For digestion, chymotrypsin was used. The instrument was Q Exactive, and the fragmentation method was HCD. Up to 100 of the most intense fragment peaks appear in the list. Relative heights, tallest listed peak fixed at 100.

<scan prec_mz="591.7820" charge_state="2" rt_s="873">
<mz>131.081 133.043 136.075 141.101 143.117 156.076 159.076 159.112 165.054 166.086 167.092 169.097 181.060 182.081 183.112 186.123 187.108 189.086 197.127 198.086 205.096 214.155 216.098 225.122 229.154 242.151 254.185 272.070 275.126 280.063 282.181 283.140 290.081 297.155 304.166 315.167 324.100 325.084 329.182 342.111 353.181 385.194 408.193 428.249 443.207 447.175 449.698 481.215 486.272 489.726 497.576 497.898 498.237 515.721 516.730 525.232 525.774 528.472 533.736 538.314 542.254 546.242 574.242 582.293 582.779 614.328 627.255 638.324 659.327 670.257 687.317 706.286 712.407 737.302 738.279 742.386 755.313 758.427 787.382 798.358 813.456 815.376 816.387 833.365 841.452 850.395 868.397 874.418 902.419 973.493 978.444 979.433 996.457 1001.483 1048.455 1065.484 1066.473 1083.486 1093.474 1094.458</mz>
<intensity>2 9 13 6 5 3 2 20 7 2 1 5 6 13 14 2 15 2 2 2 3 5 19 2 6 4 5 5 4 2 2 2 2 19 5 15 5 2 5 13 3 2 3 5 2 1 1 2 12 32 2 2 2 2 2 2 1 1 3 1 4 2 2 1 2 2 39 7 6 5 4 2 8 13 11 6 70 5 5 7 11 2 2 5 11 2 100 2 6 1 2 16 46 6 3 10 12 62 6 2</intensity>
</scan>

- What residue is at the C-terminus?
  Residue: tyrosine (Y).

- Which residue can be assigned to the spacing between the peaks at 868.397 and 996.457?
  gap=128.060; residue=glutamine (Q); residue mass=128.059

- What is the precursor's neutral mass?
  1181.549 Da, the result of (m/z minus 1.00728) times 2.

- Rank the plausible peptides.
  VSQLQREC(cam)Y, probability 0.99

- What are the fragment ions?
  {"y(1)": 182.081, "y(2)": 342.111, "y(4)": 627.255, "y(5)": 755.313, "y(6)": 868.397, "y(7)": 996.457, "y(8)": 1083.486, "b(2)": 187.108, "b(3)": 315.167, "b(4)": 428.249, "b(6)": 712.407, "b(7)": 841.452, "b(8)": 1001.483, "y(2)-H2O": 324.100, "y(5)-H2O": 737.302, "y(7)-H2O": 978.444, "y(7)-NH3": 979.433, "y(7)-H2O(2+)": 489.726, "y(8)-H2O": 1065.484, "y(8)-NH3(2+)": 533.736, "b(2)-H2O": 169.097, "b(3)-H2O": 297.155, "a(2)": 159.112, "a(7)": 813.456, "a(8)": 973.493, "precursor-H2O(2+)": 582.779, "internal SQ-H2O": 198.086, "internal QL-CO": 214.155, "internal SQ": 216.098, "internal QL": 242.151, "internal EC(cam)-H2O": 272.070, "internal EC(cam)": 290.081, "internal SQL": 329.182, "internal QREC(cam)": 574.242, "Imm-C(cam)": 133.043, "Imm-Y": 136.075}